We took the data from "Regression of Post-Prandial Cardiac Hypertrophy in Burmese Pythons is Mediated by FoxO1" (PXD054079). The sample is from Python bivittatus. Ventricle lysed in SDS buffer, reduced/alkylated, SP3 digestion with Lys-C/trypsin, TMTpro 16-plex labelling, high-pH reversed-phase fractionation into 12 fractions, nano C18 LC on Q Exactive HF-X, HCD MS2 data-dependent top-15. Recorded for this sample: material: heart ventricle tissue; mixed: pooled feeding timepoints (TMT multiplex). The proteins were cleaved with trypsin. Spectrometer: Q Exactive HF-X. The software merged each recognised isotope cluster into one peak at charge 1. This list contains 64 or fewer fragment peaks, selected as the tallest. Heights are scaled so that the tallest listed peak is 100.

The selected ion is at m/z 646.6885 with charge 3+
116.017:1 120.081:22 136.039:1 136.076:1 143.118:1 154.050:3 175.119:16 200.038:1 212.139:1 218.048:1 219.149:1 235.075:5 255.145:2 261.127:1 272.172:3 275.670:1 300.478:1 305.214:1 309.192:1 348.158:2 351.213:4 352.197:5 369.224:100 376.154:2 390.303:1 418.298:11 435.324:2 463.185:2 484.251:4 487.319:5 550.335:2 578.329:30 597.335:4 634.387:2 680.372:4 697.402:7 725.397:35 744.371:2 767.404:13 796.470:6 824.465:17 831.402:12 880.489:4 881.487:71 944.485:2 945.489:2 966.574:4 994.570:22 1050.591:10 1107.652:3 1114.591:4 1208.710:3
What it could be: {"(tmtpro)-LC(cam)FVGLISM(ox)IDPPR": "firm, 99%"}
PTMs: a TMTpro tag on the N-terminus, carbamidomethylation on C2 and oxidation on M9 | Molecular formula: C81[13C]7H145N19[15N]2O23S2 | Monoisotopic mass: 1937.0439 Da | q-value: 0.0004 | Precursor neutral mass: 1937.044 Da | Order taken from the database: none
Ion assignments: 175.119 y1, 272.172 y2, 369.224 y3, 484.251 y4, 597.335 y5, 744.371 y6, 831.402 y7, 944.485 y8, 1114.591 y10, 418.298 b1, 578.329 b2, 725.397 b3, 824.465 b4, 881.487 b5, 994.570 b6, 1107.652 b7, 255.145 y2-NH3, 351.213 y3-H2O, 352.197 y3-NH3, 680.372 y6-CH4SO, 767.404 y7-CH4SO, 880.489 y8-CH4SO, 1050.591 y10-CH4SO, 390.303 a1, 550.335 a2, 697.402 a3, 796.470 a4, 966.574 a6, 235.075 int. SM(ox), 261.127 int. M(ox)I, 348.158 int. ISM(ox), 376.154 int. M(ox)ID, 463.185 int. SM(ox)ID, 120.081 F immonium, 305.214 cleaved tag